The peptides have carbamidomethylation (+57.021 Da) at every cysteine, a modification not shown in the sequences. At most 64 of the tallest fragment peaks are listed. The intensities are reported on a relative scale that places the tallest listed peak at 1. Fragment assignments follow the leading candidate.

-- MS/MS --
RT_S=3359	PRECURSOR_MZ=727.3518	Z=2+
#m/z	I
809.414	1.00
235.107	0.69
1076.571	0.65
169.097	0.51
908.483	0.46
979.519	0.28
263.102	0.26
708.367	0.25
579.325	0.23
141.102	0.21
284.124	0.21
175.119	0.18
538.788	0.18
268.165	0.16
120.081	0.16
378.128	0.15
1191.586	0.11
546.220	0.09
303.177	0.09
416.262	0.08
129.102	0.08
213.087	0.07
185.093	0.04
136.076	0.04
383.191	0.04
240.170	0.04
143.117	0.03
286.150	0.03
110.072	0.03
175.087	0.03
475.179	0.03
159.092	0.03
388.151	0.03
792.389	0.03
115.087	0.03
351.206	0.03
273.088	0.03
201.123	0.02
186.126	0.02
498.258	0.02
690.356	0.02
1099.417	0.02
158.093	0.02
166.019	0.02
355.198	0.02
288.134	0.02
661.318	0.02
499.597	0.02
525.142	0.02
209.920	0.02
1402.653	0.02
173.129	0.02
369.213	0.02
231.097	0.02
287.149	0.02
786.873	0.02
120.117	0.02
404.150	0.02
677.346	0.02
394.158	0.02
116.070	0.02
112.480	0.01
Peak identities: y1 +R at 175.119; y2 +Q at 303.177; y3 +I at 416.262; y4 +Y at 579.325; y5 +E at 708.367; y6 +T at 809.414; y7 +V at 908.483; y8 +A at 979.519; y9 +P at 1076.571; y9 2+ at 538.788; b2 +DF at 263.102; b3 +D at 378.128; b4 +P at 475.179; b5 +A at 546.220; y1-NH3 at 158.093; y2-NH3 at 286.150; y5-H2O at 690.356; y6-NH3 at 792.389; y11-NH3 2+ at 661.318; a2 at 235.107; PA-CO internal at 141.102; PA internal at 169.097; VT-CO internal at 173.129; DP-CO internal at 185.093; VT internal at 201.123; DP internal at 213.087; TE internal at 231.097; PAV internal at 268.165; DPA internal at 284.124; PAVT internal at 369.213; DPAV internal at 383.191; TEY internal at 394.158; PAVTE internal at 498.258; imm(F) at 120.081; imm(Y) at 136.076
Assignment: DFDPAVTEYIQR 99%
Formula: C65H96N16O22
Monoisotopic mass: 1452.6885 Da
Error: +0.4 ppm
Species: Homo sapiens

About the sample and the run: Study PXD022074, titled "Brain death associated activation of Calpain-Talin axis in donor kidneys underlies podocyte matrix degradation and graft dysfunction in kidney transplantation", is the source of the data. organism=Homo sapiens. Recorded for this sample: run type: fraction series; material: kidney cortex biopsy, pooled; fraction: gel slice 06. Peptides were generated by digestion with trypsin. The data come from Q Exactive HF.